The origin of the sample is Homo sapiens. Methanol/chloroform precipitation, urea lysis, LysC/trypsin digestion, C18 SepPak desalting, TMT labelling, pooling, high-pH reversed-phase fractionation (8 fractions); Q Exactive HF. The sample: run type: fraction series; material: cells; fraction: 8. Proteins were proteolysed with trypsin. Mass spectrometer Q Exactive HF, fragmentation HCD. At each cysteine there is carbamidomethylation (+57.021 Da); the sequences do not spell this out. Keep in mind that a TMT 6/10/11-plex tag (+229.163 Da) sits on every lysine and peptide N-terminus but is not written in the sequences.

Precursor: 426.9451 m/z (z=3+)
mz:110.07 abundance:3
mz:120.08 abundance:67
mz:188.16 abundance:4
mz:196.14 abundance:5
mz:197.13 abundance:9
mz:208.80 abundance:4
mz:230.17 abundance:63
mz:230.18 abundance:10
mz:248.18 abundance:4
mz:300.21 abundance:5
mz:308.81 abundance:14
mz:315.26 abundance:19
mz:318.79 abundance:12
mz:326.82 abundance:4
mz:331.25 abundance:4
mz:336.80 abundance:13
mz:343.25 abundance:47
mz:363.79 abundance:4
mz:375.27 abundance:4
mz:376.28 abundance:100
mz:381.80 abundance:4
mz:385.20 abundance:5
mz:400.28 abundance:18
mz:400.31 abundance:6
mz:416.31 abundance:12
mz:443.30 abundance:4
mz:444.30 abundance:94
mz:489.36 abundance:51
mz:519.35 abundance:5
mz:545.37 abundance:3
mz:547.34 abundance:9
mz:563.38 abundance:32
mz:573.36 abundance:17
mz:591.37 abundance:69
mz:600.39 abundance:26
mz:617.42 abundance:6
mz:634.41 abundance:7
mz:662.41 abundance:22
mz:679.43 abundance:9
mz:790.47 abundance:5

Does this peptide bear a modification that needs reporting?
No modification to report.

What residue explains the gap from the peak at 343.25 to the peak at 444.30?
They sit 101.05 apart, and that matches threonine (T) (residue mass 101.05).

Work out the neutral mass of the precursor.
1277.813 Da, i.e. (m/z − 1.00728) × 3.

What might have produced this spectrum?
LTFAQLK (99%)

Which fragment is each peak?
376.28 [y1+], 444.30 [b2+], 591.37 [b3+], 120.08 [Imm-F], 230.17 [tag ion], 489.36 [y2+], 343.25 [b1+], 563.38 [a3+], 600.39 [y3-NH3+], 662.41 [b4+], 315.26 [a1+], 573.36 [b3-H2O+], 416.31 [a2+], 634.41 [a4+], 617.42 [y3+], 790.47 [b5+]

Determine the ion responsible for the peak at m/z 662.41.
The peak at m/z 662.41 comes from b4+, that is, the first 4 residues (LTFA), charge 1+.

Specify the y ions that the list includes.
y1, y2 and y3.

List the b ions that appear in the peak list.
b1, b2, b3, b4 and b5.

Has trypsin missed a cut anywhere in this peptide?
It has none.